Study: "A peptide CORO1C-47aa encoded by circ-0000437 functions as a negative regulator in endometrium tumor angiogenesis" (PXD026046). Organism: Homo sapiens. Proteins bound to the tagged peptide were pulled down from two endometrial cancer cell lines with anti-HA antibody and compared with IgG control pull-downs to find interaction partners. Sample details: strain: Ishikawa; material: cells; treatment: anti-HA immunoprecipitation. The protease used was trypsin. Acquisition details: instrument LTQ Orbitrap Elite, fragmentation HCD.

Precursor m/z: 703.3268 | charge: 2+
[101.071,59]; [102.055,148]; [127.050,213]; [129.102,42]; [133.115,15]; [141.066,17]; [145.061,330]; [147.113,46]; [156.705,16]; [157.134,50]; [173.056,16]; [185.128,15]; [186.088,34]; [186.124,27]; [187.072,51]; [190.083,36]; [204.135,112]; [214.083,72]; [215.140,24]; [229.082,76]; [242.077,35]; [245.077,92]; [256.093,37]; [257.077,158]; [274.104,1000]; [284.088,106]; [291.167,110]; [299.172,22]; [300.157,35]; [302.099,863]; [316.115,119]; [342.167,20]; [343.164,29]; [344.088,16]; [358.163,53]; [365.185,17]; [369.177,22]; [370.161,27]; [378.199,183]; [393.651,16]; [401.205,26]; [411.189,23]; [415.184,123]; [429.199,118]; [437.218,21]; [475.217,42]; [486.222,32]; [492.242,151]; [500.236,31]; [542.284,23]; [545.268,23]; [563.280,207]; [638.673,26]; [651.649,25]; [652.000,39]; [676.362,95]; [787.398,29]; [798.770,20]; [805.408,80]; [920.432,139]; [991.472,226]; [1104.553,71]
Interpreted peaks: y1 +K at 147.11 | y2 +G at 204.14 | y3 +S at 291.17 | y4 +S at 378.20 | y5 +N at 492.24 | y6 +A at 563.28 | y7 +I at 676.36 | y8 +E at 805.41 | y9 +D at 920.43 | y10 +A at 991.47 | y11 +L at 1104.55 | b1 +[Carbamidomethyl]-D at 173.06 | b2 +E at 302.10 | b3 +L at 415.18 | b4 +A at 486.22 | y1-H2O at 129.10 | y2-H2O at 186.12 | y5-NH3 at 475.22 | y6-H2O at 545.27 | y8-H2O at 787.40 | b2-H2O at 284.09 | a1 at 145.06 | a2 at 274.10 | int LA-CO at 157.13 | int LA at 185.13 | int AN at 186.09 | int AD at 187.07 | int DE at 245.08 | int IAN at 299.17 | int LAD at 300.16 | int ADE at 316.12 | int DEI at 358.16 | int ELAD at 429.20 | imm. E at 102.06
Possible sequences:
  [Carbamidomethyl]-DELADEIANSSGK [80%]
  D[Carbamidomethyl]ELADEIANSSGK [5%]
The fragments leave the site open.
Protein match: Myosin-9 (MYH9, P35579); Residues: 1704-1716; Observed mass: 1404.639 Da